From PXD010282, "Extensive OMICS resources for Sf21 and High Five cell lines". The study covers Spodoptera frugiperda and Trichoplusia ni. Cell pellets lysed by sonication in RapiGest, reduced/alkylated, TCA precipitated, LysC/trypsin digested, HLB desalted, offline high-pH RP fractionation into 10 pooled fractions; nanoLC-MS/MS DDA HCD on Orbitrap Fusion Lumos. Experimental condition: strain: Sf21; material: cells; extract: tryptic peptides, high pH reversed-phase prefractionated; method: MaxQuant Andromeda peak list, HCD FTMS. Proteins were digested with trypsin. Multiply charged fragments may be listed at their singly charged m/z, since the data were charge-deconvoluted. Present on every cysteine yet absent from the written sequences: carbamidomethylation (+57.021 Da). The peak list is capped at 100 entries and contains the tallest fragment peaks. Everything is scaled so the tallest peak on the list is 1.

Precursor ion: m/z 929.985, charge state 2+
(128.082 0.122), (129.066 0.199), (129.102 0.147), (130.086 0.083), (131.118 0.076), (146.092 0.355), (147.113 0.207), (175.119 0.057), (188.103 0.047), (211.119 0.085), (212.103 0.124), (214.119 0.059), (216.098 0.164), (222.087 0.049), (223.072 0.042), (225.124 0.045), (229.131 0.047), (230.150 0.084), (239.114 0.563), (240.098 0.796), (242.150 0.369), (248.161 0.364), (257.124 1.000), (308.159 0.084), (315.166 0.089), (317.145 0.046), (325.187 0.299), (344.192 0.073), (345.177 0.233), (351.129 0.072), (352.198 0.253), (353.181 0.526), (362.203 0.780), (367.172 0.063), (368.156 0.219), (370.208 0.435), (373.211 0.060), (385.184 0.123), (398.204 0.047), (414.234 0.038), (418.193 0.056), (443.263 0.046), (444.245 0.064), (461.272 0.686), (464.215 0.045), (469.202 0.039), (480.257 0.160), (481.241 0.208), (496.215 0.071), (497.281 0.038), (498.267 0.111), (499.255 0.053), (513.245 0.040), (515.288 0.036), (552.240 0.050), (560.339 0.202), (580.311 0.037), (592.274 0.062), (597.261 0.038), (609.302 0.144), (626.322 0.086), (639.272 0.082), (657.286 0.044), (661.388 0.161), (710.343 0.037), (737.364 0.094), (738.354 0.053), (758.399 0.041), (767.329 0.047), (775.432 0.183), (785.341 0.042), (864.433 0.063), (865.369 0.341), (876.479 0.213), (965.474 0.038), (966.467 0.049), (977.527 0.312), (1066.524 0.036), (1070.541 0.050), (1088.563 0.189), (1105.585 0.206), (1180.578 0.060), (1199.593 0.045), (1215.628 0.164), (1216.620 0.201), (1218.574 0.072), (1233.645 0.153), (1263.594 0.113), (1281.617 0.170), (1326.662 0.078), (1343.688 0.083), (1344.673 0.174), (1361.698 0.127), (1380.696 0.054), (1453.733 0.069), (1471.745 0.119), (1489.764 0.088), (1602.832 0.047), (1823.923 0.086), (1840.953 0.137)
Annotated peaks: 257.124 is b_2 | 240.098 is b_2-NH3 | 362.203 is y_3 | 461.272 is y_4 | 239.114 is b_2-H2O | 353.181 is b_3-NH3 | 370.208 is b_3 | 242.150 is int QI | 248.161 is y_2 | 977.527 is y_9 | 352.198 is b_3-H2O | 345.177 is y_3-NH3 | 876.479 is y_8 | 481.241 is b_4-NH3 | 147.113 is y_1 | 1105.585 is y_10 | 560.339 is y_5 | 1216.620 is y_11-NH3 | 1088.563 is y_10-NH3 | 775.432 is y_7 | 1344.673 is y_12-NH3 | 1281.617 is b_11-H2O | 216.098 is int TN | 1215.628 is y_11-H2O | 661.388 is y_6 | 480.257 is b_4-H2O | 1233.645 is y_11 | 129.102 is y_1-H2O | 609.302 is b_5-NH3 | 1361.698 is y_12 | 385.184 is int QQQ | 1471.745 is y_13-H2O | 498.267 is b_4 | 737.364 is b_6-NH3 | 315.166 is int NTV | 1489.764 is y_13 | 626.322 is b_5 | 230.150 is y_2-H2O | 130.086 is y_1-NH3 | 1343.688 is y_12-H2O | 344.192 is y_3-H2O | 444.245 is y_4-NH3 | 864.433 is b_7-H2O | 1180.578 is b_10-H2O | 214.119 is int VN | 418.193 is int TTNT | 1380.696 is b_12-H2O | 966.467 is b_8-NH3 | 188.103 is int TN-CO | 1602.832 is y_14 | 229.131 is a_2 | 443.263 is y_4-H2O | 317.145 is int TTN | 758.399 is y_7-NH3 | 513.245 is int QQQQ | 414.234 is int NTVV | 965.474 is b_8-H2O | 1066.524 is b_9-H2O
Suggested sequence: QQIQQQQTTNTVVNTK
Assignment confidence: confident, 99%
Calculated monoisotopic mass: 1857.9545 Da
Explained intensity: 75%
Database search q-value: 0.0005
Order not fixed by the main ion series: none